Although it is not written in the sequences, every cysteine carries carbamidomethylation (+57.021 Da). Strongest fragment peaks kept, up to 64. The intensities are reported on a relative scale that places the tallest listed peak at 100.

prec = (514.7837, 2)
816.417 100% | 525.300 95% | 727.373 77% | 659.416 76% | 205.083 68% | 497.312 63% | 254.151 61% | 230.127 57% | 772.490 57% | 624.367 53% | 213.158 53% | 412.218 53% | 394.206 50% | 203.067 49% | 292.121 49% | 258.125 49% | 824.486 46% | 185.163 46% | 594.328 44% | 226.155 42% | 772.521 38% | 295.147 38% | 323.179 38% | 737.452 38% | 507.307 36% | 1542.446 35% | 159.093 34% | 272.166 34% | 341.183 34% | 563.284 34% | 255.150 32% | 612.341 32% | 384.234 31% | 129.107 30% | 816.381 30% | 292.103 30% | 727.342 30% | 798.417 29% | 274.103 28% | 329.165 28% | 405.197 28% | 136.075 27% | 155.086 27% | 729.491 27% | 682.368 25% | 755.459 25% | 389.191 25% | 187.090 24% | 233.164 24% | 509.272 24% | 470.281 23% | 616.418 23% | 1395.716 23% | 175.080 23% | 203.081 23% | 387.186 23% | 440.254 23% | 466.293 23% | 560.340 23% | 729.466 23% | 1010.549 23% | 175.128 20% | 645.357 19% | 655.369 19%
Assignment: VLPGVSALSDA
Assignment confidence: fairly high, 90%
Modified residues: none
Precursor error: -2.1 ppm
Explained intensity: 20%
Bond coverage: 4 of 10
From protein: Phosphoglycerate kinase (TASK_LOCUS1785, A0A0R3VWJ0)
Measured neutral mass: 1027.553 Da
Fragment ions:
185.163,a2
205.083,y2
213.158,b2
274.103,y3-H2O
387.186,y4-H2O
405.197,y4
624.367,b7
737.452,b8
816.417,y9
824.486,b9

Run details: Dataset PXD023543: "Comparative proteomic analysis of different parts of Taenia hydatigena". The analysed material came from Taenia hydatigena. The study compares the proteomes of two parts of the larval cyst (Cysticercus tenuicollis) of the canine tapeworm Taenia hydatigena: the scolex (CS) and the cyst without the scolex (CWS). The cysts were collected from the mesentery of slaughtered sheep and profiled by label-free LC-MS/MS, with selected proteins validated by Western blotting. The peptides result from digestion with trypsin. The data come from TripleTOF 5600.